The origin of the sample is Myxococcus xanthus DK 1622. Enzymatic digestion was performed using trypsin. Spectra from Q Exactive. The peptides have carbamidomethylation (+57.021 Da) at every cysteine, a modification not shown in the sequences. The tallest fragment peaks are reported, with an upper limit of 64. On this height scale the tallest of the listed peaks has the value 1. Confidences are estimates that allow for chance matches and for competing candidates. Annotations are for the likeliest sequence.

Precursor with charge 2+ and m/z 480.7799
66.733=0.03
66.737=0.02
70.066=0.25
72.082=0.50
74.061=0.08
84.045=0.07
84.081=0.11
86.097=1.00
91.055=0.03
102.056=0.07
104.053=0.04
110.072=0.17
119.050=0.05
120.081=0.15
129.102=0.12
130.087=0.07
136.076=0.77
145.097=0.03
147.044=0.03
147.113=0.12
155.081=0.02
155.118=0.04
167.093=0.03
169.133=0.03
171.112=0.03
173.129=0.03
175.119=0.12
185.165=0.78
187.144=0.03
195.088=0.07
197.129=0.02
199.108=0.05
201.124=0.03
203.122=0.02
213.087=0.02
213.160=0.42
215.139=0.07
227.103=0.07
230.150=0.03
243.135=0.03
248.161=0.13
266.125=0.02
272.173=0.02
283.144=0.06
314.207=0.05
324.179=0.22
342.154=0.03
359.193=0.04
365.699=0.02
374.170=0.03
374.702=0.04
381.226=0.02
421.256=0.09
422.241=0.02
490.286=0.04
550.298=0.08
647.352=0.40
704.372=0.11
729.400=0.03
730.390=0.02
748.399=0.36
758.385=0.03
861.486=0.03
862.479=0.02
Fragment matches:
175.119  y1 +R
421.256  y3 +FV
550.298  y4 +E
647.352  y5 +P
324.179  y5^2+
748.399  y6 +T
374.702  y6^2+
861.486  y7 +I
213.160  b2 +VI
314.207  b3 +T
730.390  y6-18
365.699  y6-18^2+
422.241  y7-18^2+
185.165  a2
171.112  int. TP-28
187.144  int. IT-28
197.129  int. IT-18
199.108  int. TP
215.139  int. IT
227.103  int. PE
374.170  int. PEF
70.066  immonium P
72.082  immonium V
74.061  immonium T
84.045  immonium E-18
86.097  immonium L/I
102.056  immonium E
120.081  immonium F
Possible peptides: {"VITPEFVR": "high, 99%"}
Modified residues: none
Chemical formula: C45H73N11O12
Calculated mass: 959.5440 Da
From protein: Phosphomethylpyrimidine synthase (thiC, Q1D4L3)
Taxon: Myxococcus xanthus
Observed mass: 959.545 Da
Order taken from the database: F6-V7